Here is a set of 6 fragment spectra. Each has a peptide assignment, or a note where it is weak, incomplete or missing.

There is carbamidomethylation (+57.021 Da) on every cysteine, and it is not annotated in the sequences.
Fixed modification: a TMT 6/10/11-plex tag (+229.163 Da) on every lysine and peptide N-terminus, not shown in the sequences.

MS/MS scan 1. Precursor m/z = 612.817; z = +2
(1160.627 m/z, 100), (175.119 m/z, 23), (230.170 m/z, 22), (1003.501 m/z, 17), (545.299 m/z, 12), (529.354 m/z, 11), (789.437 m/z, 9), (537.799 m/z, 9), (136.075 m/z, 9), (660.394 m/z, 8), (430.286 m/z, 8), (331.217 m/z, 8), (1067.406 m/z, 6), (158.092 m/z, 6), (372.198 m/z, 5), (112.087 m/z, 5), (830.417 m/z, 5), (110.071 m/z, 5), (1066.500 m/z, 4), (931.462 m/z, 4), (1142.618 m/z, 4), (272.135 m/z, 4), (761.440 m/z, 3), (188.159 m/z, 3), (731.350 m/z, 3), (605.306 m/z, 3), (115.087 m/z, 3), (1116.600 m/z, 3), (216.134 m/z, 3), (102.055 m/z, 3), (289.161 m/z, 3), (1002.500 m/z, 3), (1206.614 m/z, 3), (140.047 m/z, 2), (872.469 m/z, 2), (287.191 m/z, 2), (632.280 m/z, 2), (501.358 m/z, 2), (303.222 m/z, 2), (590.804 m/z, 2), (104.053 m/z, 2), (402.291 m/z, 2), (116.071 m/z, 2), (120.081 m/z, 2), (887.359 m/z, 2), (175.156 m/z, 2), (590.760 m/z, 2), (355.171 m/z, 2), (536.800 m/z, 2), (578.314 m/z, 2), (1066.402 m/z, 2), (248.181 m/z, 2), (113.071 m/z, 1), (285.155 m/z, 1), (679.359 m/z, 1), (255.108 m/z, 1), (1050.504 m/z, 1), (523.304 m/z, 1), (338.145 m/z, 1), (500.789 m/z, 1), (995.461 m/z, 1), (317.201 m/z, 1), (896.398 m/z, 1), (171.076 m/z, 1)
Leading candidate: TVVMEM(ox)NR - good
Explained peaks: 175.119 [y1], 230.170 [tag ion], 529.354 [b3], 789.437 [b5], 660.394 [b4], 430.286 [b2], 331.217 [b1], 158.092 [y1-NH3], 372.198 [y3-CH4SO], 112.087 [imm(R-NH3)], 830.417 [y7-CH4SO], 272.135 [y2-NH3], 761.440 [a5], 731.350 [y6-CH4SO], 102.055 [imm(E)], 289.161 [y2], 872.469 [b6-CH4SO], 632.280 [y5-CH4SO], 501.358 [a3], 303.222 [a1], 104.053 [imm(M)], 402.291 [a2], 1050.504 [b7]

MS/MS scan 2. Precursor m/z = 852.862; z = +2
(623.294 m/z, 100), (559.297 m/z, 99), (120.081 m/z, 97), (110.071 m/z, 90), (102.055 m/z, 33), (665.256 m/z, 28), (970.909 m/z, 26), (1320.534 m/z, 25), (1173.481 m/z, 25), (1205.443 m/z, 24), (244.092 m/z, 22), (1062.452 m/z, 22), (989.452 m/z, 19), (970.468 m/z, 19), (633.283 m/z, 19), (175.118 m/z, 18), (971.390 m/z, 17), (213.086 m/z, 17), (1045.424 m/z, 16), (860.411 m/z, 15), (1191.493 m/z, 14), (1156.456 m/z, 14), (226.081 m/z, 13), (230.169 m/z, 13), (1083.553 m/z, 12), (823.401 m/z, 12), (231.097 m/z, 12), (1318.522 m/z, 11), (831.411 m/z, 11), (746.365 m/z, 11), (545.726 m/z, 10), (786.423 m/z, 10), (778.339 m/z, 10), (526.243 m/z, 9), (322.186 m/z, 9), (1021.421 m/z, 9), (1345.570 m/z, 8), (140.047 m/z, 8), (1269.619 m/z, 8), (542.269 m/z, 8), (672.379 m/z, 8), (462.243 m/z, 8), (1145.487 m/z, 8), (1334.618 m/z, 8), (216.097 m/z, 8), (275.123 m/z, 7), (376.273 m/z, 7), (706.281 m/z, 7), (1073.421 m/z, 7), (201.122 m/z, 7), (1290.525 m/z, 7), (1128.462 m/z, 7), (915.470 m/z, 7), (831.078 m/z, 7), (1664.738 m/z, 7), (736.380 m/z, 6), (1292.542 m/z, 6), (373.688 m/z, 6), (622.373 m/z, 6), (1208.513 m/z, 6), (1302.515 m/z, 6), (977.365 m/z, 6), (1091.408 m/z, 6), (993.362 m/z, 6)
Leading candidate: unidentified

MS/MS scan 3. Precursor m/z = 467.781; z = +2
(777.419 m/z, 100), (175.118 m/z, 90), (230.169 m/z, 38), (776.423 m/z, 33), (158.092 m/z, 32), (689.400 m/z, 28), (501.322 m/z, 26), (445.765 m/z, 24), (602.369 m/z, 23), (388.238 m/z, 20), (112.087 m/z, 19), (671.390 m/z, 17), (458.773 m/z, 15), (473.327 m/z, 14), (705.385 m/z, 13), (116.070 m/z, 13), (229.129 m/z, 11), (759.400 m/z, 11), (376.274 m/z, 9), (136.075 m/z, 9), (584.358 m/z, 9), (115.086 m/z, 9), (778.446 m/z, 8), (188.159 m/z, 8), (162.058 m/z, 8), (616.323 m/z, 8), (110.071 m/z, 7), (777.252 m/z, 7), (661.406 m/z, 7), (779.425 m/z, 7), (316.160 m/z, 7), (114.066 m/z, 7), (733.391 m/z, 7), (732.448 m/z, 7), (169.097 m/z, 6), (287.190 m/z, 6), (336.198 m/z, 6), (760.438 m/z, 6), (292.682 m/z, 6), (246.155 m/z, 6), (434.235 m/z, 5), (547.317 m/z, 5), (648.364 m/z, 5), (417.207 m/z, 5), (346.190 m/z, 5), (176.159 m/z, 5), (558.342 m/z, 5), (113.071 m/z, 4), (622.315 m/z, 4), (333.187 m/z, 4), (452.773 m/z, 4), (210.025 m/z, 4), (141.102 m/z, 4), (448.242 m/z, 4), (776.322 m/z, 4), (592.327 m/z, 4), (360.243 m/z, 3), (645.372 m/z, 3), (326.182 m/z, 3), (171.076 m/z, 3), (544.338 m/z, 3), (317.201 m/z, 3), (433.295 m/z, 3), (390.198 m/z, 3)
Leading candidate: GTITSAR - good
Explained peaks: 175.118 [y1], 230.169 [tag ion], 158.092 [y1-NH3], 689.400 [b5], 501.322 [b3], 602.369 [b4], 388.238 [b2], 112.087 [imm(R-NH3)], 671.390 [b5-H2O], 458.773 [parent-H2O^2+], 473.327 [a3], 229.129 [y2-NH3], 584.358 [b4-H2O], 661.406 [a5], 316.160 [y3-NH3], 287.190 [b1], 760.438 [b6], 246.155 [y2], 434.235 [y4], 547.317 [y5], 648.364 [y6], 417.207 [y4-NH3], 333.187 [y3], 360.243 [a2]

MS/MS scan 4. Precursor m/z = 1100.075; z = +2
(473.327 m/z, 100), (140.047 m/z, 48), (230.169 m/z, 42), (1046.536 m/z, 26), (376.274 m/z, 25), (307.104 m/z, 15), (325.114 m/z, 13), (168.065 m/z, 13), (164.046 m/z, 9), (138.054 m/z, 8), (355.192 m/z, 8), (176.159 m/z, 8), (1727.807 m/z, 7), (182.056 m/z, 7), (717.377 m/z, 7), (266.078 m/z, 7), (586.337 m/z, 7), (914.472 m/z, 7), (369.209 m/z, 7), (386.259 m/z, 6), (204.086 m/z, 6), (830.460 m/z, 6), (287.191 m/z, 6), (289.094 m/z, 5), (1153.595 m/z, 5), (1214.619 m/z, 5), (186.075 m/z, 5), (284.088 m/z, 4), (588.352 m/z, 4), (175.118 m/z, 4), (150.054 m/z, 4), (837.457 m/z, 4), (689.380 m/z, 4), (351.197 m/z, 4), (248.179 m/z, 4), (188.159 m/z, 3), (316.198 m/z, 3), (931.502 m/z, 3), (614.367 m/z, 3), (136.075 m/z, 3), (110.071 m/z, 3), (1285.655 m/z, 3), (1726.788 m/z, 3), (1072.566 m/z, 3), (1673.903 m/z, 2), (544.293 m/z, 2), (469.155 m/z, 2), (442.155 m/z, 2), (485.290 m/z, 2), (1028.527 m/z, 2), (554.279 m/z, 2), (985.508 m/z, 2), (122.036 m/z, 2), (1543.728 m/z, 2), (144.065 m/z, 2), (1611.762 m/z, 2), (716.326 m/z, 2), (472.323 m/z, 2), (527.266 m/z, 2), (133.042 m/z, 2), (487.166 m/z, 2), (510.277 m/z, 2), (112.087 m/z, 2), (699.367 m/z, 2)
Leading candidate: GPTTMLTDPAAPNDDPK - firm
Explained peaks: 473.327 [y2], 230.169 [tag ion], 1046.536 [b8], 376.274 [y1], 717.377 [b5], 586.337 [b4], 914.472 [y6], 830.460 [b6], 287.191 [b1], 1153.595 [y9], 1214.619 [b10], 588.352 [y3], 689.380 [a5], 931.502 [b7], 1285.655 [b11], 1726.788 [b15], 442.155 [internal PNDD], 485.290 [b3], 1028.527 [b8-H2O], 985.508 [y7], 1611.762 [b14], 699.367 [b5-H2O]

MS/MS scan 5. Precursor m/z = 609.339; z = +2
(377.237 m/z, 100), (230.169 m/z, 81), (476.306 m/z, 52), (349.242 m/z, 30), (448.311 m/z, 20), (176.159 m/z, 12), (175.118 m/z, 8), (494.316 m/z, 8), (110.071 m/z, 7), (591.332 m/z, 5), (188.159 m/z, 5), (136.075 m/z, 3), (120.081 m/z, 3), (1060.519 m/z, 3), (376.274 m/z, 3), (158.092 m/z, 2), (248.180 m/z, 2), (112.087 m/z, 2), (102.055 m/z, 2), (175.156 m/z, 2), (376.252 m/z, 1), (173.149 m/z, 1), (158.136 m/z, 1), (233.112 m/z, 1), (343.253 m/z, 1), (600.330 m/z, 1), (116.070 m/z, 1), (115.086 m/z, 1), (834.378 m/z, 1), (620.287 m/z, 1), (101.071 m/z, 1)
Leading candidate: no peptide assigned

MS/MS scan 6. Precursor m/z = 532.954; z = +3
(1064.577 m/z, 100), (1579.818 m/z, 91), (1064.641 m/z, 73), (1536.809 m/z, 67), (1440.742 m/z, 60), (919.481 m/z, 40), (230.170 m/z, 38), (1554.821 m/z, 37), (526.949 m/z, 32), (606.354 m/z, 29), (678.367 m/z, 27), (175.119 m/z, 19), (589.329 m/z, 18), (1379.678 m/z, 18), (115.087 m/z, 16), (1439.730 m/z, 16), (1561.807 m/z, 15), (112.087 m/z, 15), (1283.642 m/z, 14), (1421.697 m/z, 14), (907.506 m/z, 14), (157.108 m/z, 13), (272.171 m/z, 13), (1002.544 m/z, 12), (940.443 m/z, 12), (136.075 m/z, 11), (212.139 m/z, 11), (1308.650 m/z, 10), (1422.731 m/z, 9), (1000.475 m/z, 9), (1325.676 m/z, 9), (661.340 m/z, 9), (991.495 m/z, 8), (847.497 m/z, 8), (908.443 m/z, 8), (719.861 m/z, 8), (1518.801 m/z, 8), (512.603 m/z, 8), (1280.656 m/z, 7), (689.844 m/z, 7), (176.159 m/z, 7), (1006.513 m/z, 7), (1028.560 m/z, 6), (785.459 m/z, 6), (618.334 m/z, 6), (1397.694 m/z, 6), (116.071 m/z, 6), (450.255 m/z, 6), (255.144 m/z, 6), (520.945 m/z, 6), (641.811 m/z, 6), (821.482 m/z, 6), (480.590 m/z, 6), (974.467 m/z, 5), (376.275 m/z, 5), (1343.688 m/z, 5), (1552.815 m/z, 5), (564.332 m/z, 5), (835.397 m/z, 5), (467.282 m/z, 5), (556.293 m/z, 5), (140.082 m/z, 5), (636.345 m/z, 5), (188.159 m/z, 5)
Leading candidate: YGRPTDSYRPR - good
Explained peaks: 919.481 [b6], 230.170 [tag ion], 526.949 [parent-H2O^3+], 606.354 [b3], 678.367 [y5], 175.119 [y1], 589.329 [b3-NH3], 112.087 [imm(R-NH3)], 157.108 [y1-H2O], 272.171 [y2], 136.075 [imm(Y)], 1308.650 [b9-NH3], 1422.731 [b10], 1325.676 [b9], 661.340 [y5-NH3], 991.495 [y8], 1006.513 [b7], 450.255 [b2], 255.144 [y2-NH3], 974.467 [y8-NH3]

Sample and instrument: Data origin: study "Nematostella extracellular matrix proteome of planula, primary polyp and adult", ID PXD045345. Species sampled: Nematostella vectensis. Enzyme: trypsin. The measurements were made on Q Exactive.